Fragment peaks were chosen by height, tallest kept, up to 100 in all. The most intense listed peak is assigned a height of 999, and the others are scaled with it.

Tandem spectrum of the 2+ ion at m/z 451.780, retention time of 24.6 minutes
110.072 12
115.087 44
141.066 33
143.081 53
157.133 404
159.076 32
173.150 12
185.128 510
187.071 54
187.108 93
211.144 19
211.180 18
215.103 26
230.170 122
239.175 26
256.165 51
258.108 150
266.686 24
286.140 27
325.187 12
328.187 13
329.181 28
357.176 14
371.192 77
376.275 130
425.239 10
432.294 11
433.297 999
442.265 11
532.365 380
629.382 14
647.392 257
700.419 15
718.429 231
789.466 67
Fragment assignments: [(376.275, "y(1) +K(+229.16)"), (433.297, "y(2) +G"), (532.365, "y(3) +V"), (647.392, "y(4) +D"), (718.429, "y(5) +A"), (789.466, "y(6) +A"), (185.128, "b(2) +LA"), (256.165, "b(3) +A"), (371.192, "b(4) +D"), (629.382, "y(4)-H2O"), (700.419, "y(5)-H2O"), (157.133, "a(2)"), (115.087, "int AA-CO"), (143.081, "int AA"), (159.076, "int AD-CO"), (187.071, "int AD"), (187.108, "int DV-CO"), (215.103, "int DV"), (258.108, "int AAD"), (286.140, "int ADV"), (357.176, "int AADV"), (230.170, "tag ion")]
Match: LAADVGK(+229.16) [99%]
PTMs: a TMT 6/10/11-plex tag on K7 | Chemical formula: C37[13C]4H72N9[15N]O12 | Explained intensity: 94% | Bonds covered: 6 of 6 | Measured neutral mass: 901.545 Da

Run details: Organism(s): Rattus norvegicus. Thermal proteome profiling is applied to tissues from animals dosed with the histone deacetylase inhibitor panobinostat, and to whole blood, to map proteome-wide thermal stability and organ-specific target and off-target engagement. Samples heated across a temperature range are multiplexed with TMT10 labels, so each run holds several temperature points. Heated tissue or blood lysates processed with modified SP3, trypsin digestion, TMT10 labelling; shotgun LC-MS/MS on Q Exactive and Orbitrap Fusion Lumos. Digestion enzyme: trypsin. Fragmentation | HCD.